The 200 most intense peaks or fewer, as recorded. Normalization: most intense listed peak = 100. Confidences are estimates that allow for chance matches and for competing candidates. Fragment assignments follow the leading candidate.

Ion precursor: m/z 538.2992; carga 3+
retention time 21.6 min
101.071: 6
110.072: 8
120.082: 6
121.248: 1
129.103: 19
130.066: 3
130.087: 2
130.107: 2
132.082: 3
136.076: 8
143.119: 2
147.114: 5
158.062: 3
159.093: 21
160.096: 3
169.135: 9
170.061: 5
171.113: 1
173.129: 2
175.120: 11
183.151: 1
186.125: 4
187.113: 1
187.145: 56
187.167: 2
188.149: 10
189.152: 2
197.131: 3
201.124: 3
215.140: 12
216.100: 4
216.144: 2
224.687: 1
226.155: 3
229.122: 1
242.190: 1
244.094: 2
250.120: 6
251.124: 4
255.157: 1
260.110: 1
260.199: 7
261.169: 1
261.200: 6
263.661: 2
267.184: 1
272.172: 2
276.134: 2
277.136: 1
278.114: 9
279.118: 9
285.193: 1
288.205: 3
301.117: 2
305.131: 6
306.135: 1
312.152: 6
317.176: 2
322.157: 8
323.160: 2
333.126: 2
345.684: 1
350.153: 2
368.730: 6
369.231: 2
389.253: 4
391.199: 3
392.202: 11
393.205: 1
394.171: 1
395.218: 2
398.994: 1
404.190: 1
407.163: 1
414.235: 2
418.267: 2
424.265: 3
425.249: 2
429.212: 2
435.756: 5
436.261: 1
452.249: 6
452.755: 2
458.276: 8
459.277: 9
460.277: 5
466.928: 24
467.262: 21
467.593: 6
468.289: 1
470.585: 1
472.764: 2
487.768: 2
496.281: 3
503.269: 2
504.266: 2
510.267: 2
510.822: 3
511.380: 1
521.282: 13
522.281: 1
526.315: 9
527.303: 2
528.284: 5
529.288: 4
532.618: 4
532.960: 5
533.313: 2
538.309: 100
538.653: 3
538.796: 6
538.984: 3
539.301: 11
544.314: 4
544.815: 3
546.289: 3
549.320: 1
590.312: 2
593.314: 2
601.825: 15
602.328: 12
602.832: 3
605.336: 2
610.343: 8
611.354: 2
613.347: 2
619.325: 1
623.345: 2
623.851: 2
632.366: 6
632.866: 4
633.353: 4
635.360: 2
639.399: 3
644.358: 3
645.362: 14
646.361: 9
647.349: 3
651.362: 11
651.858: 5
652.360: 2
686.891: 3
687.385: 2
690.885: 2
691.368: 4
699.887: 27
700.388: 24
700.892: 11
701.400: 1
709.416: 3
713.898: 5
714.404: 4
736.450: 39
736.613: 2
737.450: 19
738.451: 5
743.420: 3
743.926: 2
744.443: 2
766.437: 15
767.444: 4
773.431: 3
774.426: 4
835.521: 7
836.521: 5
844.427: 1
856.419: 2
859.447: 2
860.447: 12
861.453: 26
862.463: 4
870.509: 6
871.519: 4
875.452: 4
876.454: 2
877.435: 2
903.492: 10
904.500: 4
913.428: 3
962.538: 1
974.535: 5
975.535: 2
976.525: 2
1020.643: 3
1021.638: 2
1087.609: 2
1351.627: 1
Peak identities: y1 = 175.12, y5 = 610.34, y6 = 709.42, y7 = 766.44, y8 = 903.49, y8 2+ = 452.25, y9 = 974.54, y9 2+ = 487.77, y10 = 1087.61, y10 2+ = 544.31, y11 2+ = 601.83, y13 2+ = 699.89, y13 3+ = 466.93, b2 = 215.14, b13 2+ = 651.36, y5-NH3 = 593.31, y13-H2O 2+ = 690.89, y13-NH3 2+ = 691.37, b2-H2O = 197.13, a2 = 187.15, prec-NH3 3+ = 532.62, PVDLA internal = 496.28, imm(Q) = 101.07, imm(H) = 110.07, a2 iso1 = 188.15, a2 iso2 = 189.15, b2 iso1 = 216.14, y8 2+ iso1 = 452.76, y13 3+ iso1 = 467.26, y13 3+ iso2 = 467.59, y10 2+ iso1 = 544.82, y11 2+ iso1 = 602.33, y11 2+ iso2 = 602.83, b13 2+ iso1 = 651.86, b13 2+ iso2 = 652.36, y13 2+ iso1 = 700.39, y13 2+ iso2 = 700.89, y7 iso1 = 767.44, y8 iso1 = 904.50, y9 iso1 = 975.54
Assignment: TLPVDLAHGVGQIHR
Conf.: 90%
Error: -5.4 ppm
Share of listed intensity explained: 34%
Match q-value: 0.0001
From protein: Uncharacterized protein (DEACI_0376, A0A8S0X0C4)
Taxon: Acididesulfobacillus acetoxydans
Precursor neutral mass: 1611.876 Da
Residues whose order the peaks leave open: T1-L2, P3-V4, G11-I13
Looks chimeric with: KLFQAGVPKVEIER, 3+, precursor 538.65. Ions: y4 = 546.29, y5 = 645.36, b7 = 744.44, y7 = 870.51

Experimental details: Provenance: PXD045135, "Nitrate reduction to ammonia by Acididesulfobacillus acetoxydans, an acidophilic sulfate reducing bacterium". organism=Acididesulfobacillus acetoxydans. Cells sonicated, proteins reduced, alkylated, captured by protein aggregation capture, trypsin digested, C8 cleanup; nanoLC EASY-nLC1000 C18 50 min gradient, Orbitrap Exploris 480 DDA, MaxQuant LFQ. Experimental condition: strain: DSM 29876; material: cells; medium: anoxic basal medium with glycerol and yeast extract; time: mid-exponential phase; treatment: nitrate as electron acceptor (20 mM nitrate). Enzyme: trypsin. The measurements used Orbitrap Exploris 480 as the mass spectrometer and HCD for fragmentation.